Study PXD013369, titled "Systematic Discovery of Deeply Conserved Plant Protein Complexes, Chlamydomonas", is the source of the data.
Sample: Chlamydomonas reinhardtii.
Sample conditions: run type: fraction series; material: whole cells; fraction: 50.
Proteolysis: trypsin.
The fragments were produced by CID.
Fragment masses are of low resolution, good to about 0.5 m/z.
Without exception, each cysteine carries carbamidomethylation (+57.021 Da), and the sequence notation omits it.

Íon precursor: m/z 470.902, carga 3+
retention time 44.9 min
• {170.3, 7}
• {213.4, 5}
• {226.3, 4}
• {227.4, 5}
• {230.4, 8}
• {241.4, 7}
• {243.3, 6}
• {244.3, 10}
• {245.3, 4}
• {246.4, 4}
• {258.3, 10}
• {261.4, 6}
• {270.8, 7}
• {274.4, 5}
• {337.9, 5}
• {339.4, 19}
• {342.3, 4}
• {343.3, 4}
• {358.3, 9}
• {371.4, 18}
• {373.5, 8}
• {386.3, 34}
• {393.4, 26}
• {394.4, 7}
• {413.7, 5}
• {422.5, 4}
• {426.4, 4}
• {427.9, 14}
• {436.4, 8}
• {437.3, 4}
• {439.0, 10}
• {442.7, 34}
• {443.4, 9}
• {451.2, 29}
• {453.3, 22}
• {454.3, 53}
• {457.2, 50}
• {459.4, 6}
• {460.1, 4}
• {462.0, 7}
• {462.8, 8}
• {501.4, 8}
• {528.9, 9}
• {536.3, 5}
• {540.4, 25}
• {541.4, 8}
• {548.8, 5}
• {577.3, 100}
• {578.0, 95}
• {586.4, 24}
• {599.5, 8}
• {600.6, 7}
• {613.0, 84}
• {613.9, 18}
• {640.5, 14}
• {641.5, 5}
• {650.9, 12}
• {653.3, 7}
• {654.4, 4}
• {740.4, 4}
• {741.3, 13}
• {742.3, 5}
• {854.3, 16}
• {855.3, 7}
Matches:
#1 WAGGRDDLFFAR | 99%
Elemental formula: C65H91N19O17 | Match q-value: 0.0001 | Observed mass: 1409.684 Da
Ions assigned:
• {170.3, 7} ?
• {213.4, 5} ?
• {226.3, 4} ?
• {227.4, 5} ?
• {230.4, 8} ?
• {241.4, 7} ?
• {243.3, 6} ?
• {244.3, 10} ?
• {245.3, 4} ?
• {246.4, 4} y(2)
• {258.3, 10} b(2)
• {261.4, 6} ?
• {270.8, 7} ?
• {274.4, 5} ?
• {337.9, 5} ?
• {339.4, 19} ?
• {342.3, 4} ?
• {343.3, 4} ?
• {358.3, 9} ?
• {371.4, 18} ?
• {373.5, 8} ?
• {386.3, 34} ?
• {393.4, 26} y(3)
• {394.4, 7} y(3)+i
• {413.7, 5} ?
• {422.5, 4} ?
• {426.4, 4} ?
• {427.9, 14} ?
• {436.4, 8} b(8)²⁺
• {437.3, 4} ?
• {439.0, 10} ?
• {442.7, 34} y(7)²⁺
• {443.4, 9} ?
• {451.2, 29} ?
• {453.3, 22} ?
• {454.3, 53} ?
• {457.2, 50} ?
• {459.4, 6} ?
• {460.1, 4} ?
• {462.0, 7} ?
• {462.8, 8} ?
• {501.4, 8} ?
• {528.9, 9} ?
• {536.3, 5} ?
• {540.4, 25} y(4)
• {541.4, 8} y(4)+i
• {548.8, 5} ?
• {577.3, 100} y(10)²⁺
• {578.0, 95} ?
• {586.4, 24} ?
• {599.5, 8} ?
• {600.6, 7} ?
• {613.0, 84} y(11)²⁺
• {613.9, 18} ?
• {640.5, 14} ?
• {641.5, 5} ?
• {650.9, 12} ?
• {653.3, 7} y(5)
• {654.4, 4} y(5)+i
• {740.4, 4} ?
• {741.3, 13} ?
• {742.3, 5} ?
• {854.3, 16} ?
• {855.3, 7} ?